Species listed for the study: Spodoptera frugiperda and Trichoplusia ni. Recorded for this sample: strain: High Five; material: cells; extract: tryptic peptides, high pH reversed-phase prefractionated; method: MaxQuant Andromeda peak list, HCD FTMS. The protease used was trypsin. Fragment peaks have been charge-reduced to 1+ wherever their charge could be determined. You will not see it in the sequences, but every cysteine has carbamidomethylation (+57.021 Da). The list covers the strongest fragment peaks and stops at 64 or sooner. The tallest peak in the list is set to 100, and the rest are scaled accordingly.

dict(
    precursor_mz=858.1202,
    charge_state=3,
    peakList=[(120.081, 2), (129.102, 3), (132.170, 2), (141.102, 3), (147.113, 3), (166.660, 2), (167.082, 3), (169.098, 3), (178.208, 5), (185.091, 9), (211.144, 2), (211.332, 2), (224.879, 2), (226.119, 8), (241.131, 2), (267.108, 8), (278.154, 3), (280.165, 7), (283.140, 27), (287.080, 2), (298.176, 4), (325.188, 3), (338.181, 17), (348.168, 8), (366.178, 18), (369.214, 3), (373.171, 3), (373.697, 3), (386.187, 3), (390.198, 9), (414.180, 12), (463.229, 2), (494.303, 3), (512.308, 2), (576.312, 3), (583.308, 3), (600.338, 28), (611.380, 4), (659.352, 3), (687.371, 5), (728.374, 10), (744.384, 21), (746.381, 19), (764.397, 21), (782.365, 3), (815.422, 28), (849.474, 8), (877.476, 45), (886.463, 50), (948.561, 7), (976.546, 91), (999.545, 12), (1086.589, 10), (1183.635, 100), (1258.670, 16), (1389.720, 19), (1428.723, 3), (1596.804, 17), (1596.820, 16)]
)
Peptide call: HEVPLTSLVPAGGMPSIAAGSPINEK (99%)
Molecular formula: C113H186N30O36S | Error: +0.8 ppm | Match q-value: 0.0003 | Species: Trichoplusia ni | Order not shown by the fragments: H1-E2, T6-S7, P10-A11, P22-I23, N24-E25
Fragment matches:
129.102,y1-H2O+
141.102,internal PA-CO
147.113,y1+
167.082,internal PS-H2O
169.098,internal PA
185.091,internal PS
211.144,internal PL
226.119,internal PAG
267.108,b2+
280.165,internal PSI-H2O
283.140,internal PAGG
298.176,internal PSI
325.188,internal PIN
338.181,a3+
348.168,b3-H2O+
366.178,b3+
369.214,internal PSIA
373.171,y3-NH3+
373.697,b7-H2O++
390.198,y3+
414.180,internal PAGGM
463.229,b4+
512.308,internal PLTSL
576.312,b5+
583.308,y5-NH3+
600.338,y5+
611.380,internal PLTSLV
659.352,b6-H2O+
687.371,y6+
744.384,y7+
746.381,b7-H2O+
764.397,b7+
815.422,y8+
877.476,b8+
886.463,y9+
976.546,b9+
999.545,y10+
1086.589,y11+
1183.635,y12+
1258.670,b13+
1389.720,b14+
1428.723,y15+
1596.804,y17+